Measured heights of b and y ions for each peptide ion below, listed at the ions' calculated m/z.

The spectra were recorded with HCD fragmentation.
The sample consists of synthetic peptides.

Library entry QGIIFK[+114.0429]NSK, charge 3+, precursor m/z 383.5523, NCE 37
850.478(2) [y6]
737.394(15) [y5]
590.326(23) [y4]
412.255(3) [b4]
369.201(3) [y5(2+)]
348.188(100) [y3]
299.171(44) [b3]
234.145(58) [y2]
186.087(23) [b2]
147.113(34) [y1]

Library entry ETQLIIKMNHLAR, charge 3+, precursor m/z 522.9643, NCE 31
982.561(15) [y8]
869.477(27) [y7]
741.382(57) [y6]
719.422(9) [y12(2+)]
668.898(25) [y11(2+)]
661.368(7) [b11(2+)]
610.342(23) [y5]
604.868(74) [y10(2+)]
548.326(76) [y9(2+)]
496.299(21) [y4]
491.784(100) [y8(2+)]
472.240(4) [b4]
435.242(68) [y7(2+)]
371.195(9) [y6(2+)]
359.240(20) [y3]
359.156(8) [b3]
248.653(9) [y4(2+)]
246.156(12) [y2]
231.098(4) [b2]
175.119(20) [y1]

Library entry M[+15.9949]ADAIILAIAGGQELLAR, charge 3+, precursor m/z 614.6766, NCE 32
1098.627(6) [y11]
1027.589(13) [y10]
914.505(58) [y9]
843.468(100) [y8]
815.433(31) [b8]
786.447(24) [y7]
744.396(22) [b7]
729.425(7) [y6]
631.312(34) [b6]
601.367(9) [y5]
518.228(20) [b5]
472.324(9) [y4]
457.756(3) [y9(2+)]
405.144(7) [b4]
359.240(8) [y3]
246.156(8) [y2]
219.080(5) [b2]
175.119(10) [y1]

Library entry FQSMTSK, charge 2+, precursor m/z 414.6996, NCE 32
681.324(24) [y6]
553.265(100) [y5]
466.233(15) [y4]
335.193(49) [y3]
276.134(19) [b2]
234.145(52) [y2]
147.113(36) [y1]

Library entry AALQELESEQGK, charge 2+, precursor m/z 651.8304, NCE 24
1160.579(11) [y10]
1156.548(1) [b11]
1099.527(4) [b10]
1047.495(49) [y9]
971.468(2) [b9]
919.437(100) [y8]
842.425(3) [b8]
790.394(69) [y7]
755.393(9) [b7]
677.310(59) [y6]
626.351(13) [b6]
616.312(6) [y11(2+)]
580.793(72) [y10(2+)]
548.267(47) [y5]
524.251(37) [y9(2+)]
513.267(27) [b5]
461.235(11) [y4]
395.701(2) [y7(2+)]
384.224(22) [b4]
332.193(13) [y3]
256.166(31) [b3]
204.134(21) [y2]
147.113(4) [y1]
143.081(14) [b2]

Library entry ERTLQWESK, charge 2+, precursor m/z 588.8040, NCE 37
1030.495(12) [b8]
943.463(62) [b7]
891.457(4) [y7]
814.421(60) [b6]
790.409(2) [y6]
677.325(3) [y5]
628.341(100) [b5]
549.267(14) [y4]
524.283(6) [y8(2+)]
500.283(22) [b4]
472.235(2) [b7(2+)]
407.714(4) [b6(2+)]
387.199(7) [b3]
363.187(12) [y3]
314.674(2) [b5(2+)]
286.151(9) [b2]
234.145(98) [y2]
147.113(42) [y1]

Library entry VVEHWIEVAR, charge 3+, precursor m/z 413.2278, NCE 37
1039.532(1) [y8]
910.489(10) [y7]
773.430(100) [y6]
651.325(1) [b5]
587.351(87) [y5]
520.270(2) [y8(2+)]
474.267(57) [y4]
465.246(7) [b4]
455.748(20) [y7(2+)]
345.224(45) [y3]
246.156(20) [y2]
199.144(8) [b2]
175.119(56) [y1]

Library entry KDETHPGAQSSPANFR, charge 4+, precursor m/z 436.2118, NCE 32
964.448(2) [b9]
836.390(7) [b8]
778.384(1) [y7]
765.353(2) [b7]
691.352(2) [y6]
611.278(26) [b5]
604.320(100) [y5]
569.760(2) [b11(2+)]
526.244(9) [b10(2+)]
507.267(39) [y4]
482.728(22) [b9(2+)]
474.219(8) [b4]
436.230(45) [y3]
418.698(30) [b8(2+)]
383.180(16) [b7(2+)]
322.187(9) [y2]
306.143(2) [b5(2+)]
302.664(37) [y5(2+)]
244.129(2) [b2]
175.119(11) [y1]

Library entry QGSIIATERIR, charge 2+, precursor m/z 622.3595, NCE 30
1115.653(5) [y10]
1069.600(39) [b10]
1058.632(16) [y9]
971.600(22) [y8]
956.516(20) [b9]
858.516(52) [y7]
745.432(80) [y6]
674.394(41) [y5]
573.347(6) [y4]
535.304(5) [b10(2+)]
529.819(24) [y9(2+)]
499.287(8) [b5]
486.303(13) [y8(2+)]
444.304(52) [y3]
429.761(17) [y7(2+)]
386.203(30) [b4]
373.219(4) [y6(2+)]
288.203(22) [y2]
273.119(51) [b3]
186.087(34) [b2]
175.119(100) [y1]

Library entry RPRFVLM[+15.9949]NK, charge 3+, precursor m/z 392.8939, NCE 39
769.483(17) [b6]
656.399(23) [b5]
557.331(4) [b4]
458.763(4) [b7(2+)]
410.262(5) [b3]
385.245(100) [b6(2+)]
384.210(5) [y6(2+)]
328.703(100) [b5(2+)]
279.169(76) [b4(2+)]
261.156(12) [y2]
254.161(24) [b2]
205.635(69) [b3(2+)]
147.113(38) [y1]

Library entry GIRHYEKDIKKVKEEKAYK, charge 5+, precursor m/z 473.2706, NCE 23
575.665(7) [b14(3+)]
561.830(7) [y9(2+)]
500.254(79) [b8(2+)]
455.282(100) [y11(3+)]